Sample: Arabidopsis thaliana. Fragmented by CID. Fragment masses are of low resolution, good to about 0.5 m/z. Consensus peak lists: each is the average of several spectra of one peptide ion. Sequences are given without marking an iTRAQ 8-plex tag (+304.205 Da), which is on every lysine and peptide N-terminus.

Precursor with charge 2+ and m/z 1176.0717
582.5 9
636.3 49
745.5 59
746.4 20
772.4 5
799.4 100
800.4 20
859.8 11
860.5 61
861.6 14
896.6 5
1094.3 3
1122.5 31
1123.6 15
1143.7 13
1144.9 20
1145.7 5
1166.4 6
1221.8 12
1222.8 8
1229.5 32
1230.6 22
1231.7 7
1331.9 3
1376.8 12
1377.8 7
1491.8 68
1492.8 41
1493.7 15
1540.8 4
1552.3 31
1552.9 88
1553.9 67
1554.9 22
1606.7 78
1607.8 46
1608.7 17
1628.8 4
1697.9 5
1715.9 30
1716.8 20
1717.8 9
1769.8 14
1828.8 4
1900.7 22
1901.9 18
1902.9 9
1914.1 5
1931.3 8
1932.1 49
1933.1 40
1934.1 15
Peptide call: DSEYPSFVFDDYMK (prob. 0.99)
PTMs: only the fixed ones
Backbone bonds with an ion: 11 of 13
Stretches of unproven order: S2-E3, S6-F7
Peak labels: y2 (582.5) | b3 (636.3) | y3 (745.5) | y3 M+1 (746.4) | b4 (799.4) | b4 M+1 (800.4) | y4 (860.5) | y4 M+1 (861.6) | b5 (896.6) | y6 (1122.5) | y6 M+1 (1123.6) | y7 (1221.8) | y7 M+1 (1222.8) | b8 (1229.5) | b8 M+1 (1230.6) | b9 (1376.8) | b9 M+1 (1377.8) | b10 (1491.8) | b10 M+1 (1492.8) | y10 (1552.9) | y10 M+1 (1553.9) | b11 (1606.7) | b11 M+1 (1607.8) | y11-H2O (1697.9) | y11 (1715.9) | y11 M+1 (1716.8) | b12 (1769.8) | b13 (1900.7) | b13 M+1 (1901.9) | y13-H2O (1914.1) | y13 (1932.1) | y13 M+1 (1933.1)